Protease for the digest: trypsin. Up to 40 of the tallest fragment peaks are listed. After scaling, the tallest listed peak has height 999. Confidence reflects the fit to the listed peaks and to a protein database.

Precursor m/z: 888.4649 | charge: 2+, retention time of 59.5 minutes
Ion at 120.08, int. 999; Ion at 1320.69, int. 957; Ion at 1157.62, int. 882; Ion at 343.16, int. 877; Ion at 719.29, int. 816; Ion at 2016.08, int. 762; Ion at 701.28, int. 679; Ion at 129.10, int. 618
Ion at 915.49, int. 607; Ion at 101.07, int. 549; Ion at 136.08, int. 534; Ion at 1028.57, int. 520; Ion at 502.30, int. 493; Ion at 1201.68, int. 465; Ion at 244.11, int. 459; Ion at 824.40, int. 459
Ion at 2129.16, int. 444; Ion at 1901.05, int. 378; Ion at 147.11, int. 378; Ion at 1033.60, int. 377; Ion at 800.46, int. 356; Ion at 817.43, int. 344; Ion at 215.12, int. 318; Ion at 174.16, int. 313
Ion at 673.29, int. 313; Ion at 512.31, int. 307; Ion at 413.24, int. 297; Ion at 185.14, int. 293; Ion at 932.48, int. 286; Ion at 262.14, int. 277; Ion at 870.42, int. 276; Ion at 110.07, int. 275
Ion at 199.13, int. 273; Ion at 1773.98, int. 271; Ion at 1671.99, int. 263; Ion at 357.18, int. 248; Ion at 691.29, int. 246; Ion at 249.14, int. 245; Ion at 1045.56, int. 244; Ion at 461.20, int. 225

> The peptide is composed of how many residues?
The peptide is 15 residues long.

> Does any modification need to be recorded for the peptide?
No.

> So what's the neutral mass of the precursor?
It is 1774.915 Da, since (m/z − 1.00728) × 2 gives that value.

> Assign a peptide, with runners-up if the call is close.
VDQLYEIDNAINQLK - very strong, 99%

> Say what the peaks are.
y11: 1320.69
y10: 1157.62
b3: 343.16
y8: 915.49
Imm-Q: 101.07
Imm-Y: 136.08
y9: 1028.57
y4: 502.30
y7: 800.46
int DQL: 357.18

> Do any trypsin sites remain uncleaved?
Missed sites: 0.

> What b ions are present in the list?
b3.

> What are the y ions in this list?
y4, y7, y8, y9, y10 and y11.

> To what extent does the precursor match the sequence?
m/z (calc) = 888.4623; error = +2.9 ppm.